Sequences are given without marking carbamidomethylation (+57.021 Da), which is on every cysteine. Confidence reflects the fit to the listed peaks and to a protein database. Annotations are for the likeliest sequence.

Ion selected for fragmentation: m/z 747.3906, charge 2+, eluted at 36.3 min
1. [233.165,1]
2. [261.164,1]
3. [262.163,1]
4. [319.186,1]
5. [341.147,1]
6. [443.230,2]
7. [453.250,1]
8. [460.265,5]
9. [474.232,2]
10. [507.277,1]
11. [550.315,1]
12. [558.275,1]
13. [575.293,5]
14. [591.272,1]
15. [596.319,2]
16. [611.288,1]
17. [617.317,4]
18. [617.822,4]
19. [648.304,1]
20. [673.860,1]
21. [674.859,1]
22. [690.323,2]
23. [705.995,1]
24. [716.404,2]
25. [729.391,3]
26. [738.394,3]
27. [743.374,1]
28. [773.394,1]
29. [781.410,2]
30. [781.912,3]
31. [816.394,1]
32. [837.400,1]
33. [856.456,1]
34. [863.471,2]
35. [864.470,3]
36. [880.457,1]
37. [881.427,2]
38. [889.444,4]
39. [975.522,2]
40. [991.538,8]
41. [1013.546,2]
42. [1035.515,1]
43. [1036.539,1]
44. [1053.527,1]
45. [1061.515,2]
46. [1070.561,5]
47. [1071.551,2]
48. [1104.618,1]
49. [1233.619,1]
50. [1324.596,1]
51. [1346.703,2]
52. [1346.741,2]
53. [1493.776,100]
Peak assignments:
- y3, 460.265
- y4, 575.293
- y5, 690.323
- y8, 1013.546
- y8(2+), 507.277
- y9, 1070.561
- y10, 1233.619
- y10(2+), 617.317
- y11, 1346.703
- y11(2+), 673.860
- b2, 261.164
- y3-NH3, 443.230
- y9-NH3, 1053.527
- a2, 233.165
- prec-H2O(2+), 738.394
- prec, 1493.776
- y10(2+) M+1, 617.822
Match: FIYGPLLDDRER (almost certain)
Modified residues: none | Theoretical neutral mass: 1492.7674 Da | Intensity explained: 69% | Bonds covered: 7 of 11 | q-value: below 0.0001 | Source protein: 2-polyprenylphenol 6-hydroxylase accessory protein ubiB (CCNA_03421, A0A0H3CD82) | Protein positions: 353-364 | Protein's organism: Caulobacter vibrioides | Measured neutral mass: 1492.767 Da

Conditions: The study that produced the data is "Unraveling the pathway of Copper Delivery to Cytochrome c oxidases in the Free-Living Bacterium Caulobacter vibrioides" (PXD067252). The sample comes from Caulobacter vibrioides NA1000. Sample conditions: strain: NA1000; material: whole cells. Protease used: trypsin. Data acquired on timsTOF Pro.